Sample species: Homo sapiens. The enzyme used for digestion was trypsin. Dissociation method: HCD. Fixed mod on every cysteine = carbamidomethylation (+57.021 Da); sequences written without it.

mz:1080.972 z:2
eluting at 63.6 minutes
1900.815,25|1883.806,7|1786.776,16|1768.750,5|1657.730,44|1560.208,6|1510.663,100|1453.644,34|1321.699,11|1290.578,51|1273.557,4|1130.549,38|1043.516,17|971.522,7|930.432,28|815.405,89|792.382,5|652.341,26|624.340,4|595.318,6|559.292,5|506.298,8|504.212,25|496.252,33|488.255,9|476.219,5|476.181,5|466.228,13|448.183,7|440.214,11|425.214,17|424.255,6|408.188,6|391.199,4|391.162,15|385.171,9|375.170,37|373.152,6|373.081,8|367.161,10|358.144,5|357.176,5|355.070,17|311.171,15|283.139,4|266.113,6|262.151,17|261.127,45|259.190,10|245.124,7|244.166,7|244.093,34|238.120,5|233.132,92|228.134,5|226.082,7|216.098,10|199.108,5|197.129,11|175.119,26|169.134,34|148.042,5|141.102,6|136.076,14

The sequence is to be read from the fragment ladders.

For precursor m/z 1080.972 and charge 2+: neutral mass 2159.929 Da.

Here is the y series, read from the C-terminus and starting from water plus a proton (19.018):
y1 175.119: +156.101 = R
y2 262.151: +87.032 = S
y3 425.214: +163.063 = Y
y4 496.252: +71.038 = A
y5 595.318: +99.066 = V
y6 652.341: +57.023 = G
y7 815.405: +163.064 = Y
y8 930.432: +115.027 = D
y9 1043.516: +113.084 = L/I
y10 1130.549: +87.033 = S
y11 1290.578: +160.029 = C(+57.02)
y12 1453.644: +163.066 = Y
y13 1510.663: +57.019 = G
y14 1657.730: +147.067 = F
y15 1786.776: +129.046 = E
y16 1900.815: +114.039 = N
What remains between the final y ion and the whole peptide (MH+)? 260.12 = a gap (could be L/I + M(+15.99), or P + Y, in either order)

b ions read from the N-terminal end; the starting point is a proton (1.007):
b2 261.127: +260.120 = a gap (could be L/I + M(+15.99), or P + Y, in either order)
b3 375.170: +114.043 = N
b4 504.212: +129.042 = E

The steps fix [260.120]NEFGYCSLDYGVAYSR, where a mass stands for residues that they leave open. L is written for L/I.

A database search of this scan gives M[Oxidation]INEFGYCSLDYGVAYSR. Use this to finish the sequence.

M[Oxidation]I weighs 260.119, for the gap of 260.120.
Total: 2159.929 Da calculated, 2159.929 Da from the precursor.

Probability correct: 0.99
Explained peaks:
1510.663,y13
233.132,a2
815.405,y7
1290.578,y11
261.127,b2
1657.730,y14
1130.549,y10
375.170,b3
244.093,internal NE
1453.644,y12
496.252,y4
930.432,y8
652.341,y6
175.119,y1
504.212,b4
1900.815,y16
262.151,y2
425.214,y3
1043.516,y9
1786.776,y15
311.171,b3-CH4SO
391.162,internal NEF
136.076,Imm-Y
197.129,b2-CH4SO
440.214,b4-CH4SO
216.098,internal NE-CO
226.082,internal NE-H2O
245.124,y2-NH3
1883.806,y16-NH3
448.183,internal NEFG
408.188,y3-NH3
373.152,internal NEF-H2O
595.318,y5
476.181,internal CSLD
228.134,internal IN
357.176,internal INE
358.144,b3-NH3
476.219,a4
1768.750,y15-H2O
391.199,internal YGVA
1273.557,y11-NH3